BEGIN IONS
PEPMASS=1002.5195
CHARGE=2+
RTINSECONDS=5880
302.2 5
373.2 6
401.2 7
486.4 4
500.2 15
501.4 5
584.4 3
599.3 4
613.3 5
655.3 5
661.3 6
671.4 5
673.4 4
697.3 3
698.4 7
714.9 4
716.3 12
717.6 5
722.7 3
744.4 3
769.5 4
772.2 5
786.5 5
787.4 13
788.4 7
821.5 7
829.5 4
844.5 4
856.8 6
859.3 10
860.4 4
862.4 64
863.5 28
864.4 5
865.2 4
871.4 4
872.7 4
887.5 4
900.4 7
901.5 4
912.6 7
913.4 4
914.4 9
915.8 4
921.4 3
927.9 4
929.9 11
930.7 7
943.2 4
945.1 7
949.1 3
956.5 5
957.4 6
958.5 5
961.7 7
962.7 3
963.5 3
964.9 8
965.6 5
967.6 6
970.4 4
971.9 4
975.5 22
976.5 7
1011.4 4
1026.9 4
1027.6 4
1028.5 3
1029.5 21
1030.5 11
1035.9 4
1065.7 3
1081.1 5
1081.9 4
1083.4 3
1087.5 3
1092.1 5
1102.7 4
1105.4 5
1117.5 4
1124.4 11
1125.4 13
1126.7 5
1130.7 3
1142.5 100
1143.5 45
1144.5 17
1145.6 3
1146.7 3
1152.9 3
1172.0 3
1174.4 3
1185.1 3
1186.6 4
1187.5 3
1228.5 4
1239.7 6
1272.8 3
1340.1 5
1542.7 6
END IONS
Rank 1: DDKSKVGEAVLPGFVVSEAG
Conf.: 99%
PTMs: none | Chemical formula: C88H142N22O31 | Theoretical neutral mass: 2003.0211 Da | Error: +1.7 ppm | Bond coverage: 7 of 19 | Organism: Schizosaccharomyces pombe | Stretches of unproven order: D1-V6, G7-E8, A9-V10, G13-V15, V16-E18, A19-G20
What each peak is: y9 (862.4), y10 (975.5), b6 (673.4), b8 (859.3), b10 (1029.5), b11 (1142.5), b12 (1239.7), b15 (1542.7), b18²⁺ (929.9), y10-H2O (957.4), b6-H2O (655.3), b10-H2O (1011.4), b11-H2O (1124.4), b11-NH3 (1125.4), b8 isotope (860.4), y9 isotope (863.5), y10 isotope (976.5), b10 isotope (1030.5), b11 isotope (1143.5)

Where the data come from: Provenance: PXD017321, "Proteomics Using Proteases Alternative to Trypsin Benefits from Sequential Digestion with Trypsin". The sample is from Schizosaccharomyces pombe OY26. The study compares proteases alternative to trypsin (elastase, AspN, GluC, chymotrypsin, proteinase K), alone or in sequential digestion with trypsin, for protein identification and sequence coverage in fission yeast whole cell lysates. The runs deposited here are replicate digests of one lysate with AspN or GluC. Conditions of this sample: strain: oy26; material: whole cell lysate; extract: in-gel digest with AspN. Proteolysis was carried out with Asp-N. Mass spectrometer LTQ Orbitrap Elite, fragmentation CID. Low-resolution MS/MS; allow 0.5 m/z on fragment masses.